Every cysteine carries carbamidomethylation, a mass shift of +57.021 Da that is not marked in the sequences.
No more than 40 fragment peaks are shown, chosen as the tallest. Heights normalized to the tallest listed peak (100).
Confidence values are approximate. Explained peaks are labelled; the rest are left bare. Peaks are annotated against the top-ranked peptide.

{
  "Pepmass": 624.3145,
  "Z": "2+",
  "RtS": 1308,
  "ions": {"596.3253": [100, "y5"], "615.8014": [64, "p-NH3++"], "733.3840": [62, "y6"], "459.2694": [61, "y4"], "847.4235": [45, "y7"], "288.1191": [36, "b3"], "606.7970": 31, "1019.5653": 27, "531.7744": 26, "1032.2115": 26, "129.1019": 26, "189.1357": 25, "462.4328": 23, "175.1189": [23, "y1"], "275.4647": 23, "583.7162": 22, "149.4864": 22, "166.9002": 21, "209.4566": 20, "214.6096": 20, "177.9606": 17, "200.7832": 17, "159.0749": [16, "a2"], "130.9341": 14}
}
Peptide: GETLNHHVNAR (confident)
PTMs: none
Calculated mass: 1246.6167 Da
Precursor mass error: -1.8 ppm
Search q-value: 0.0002
Precursor neutral mass: 1246.614 Da
Order not fixed by the main ion series: G1-T3, V8-A10

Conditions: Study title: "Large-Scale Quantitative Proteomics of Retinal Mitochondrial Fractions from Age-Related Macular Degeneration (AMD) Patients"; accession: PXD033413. This sample is of Homo sapiens origin. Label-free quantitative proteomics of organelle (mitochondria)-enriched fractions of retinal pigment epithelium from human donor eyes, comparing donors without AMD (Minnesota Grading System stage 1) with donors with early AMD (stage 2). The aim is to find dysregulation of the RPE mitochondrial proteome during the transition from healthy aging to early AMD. Sample conditions: material: retinal pigment epithelium, organelle-enriched fraction; clinical group: early AMD (Minnesota Grading System stage 2). The enzyme used for digestion was trypsin. Instrument used: Orbitrap Fusion Lumos.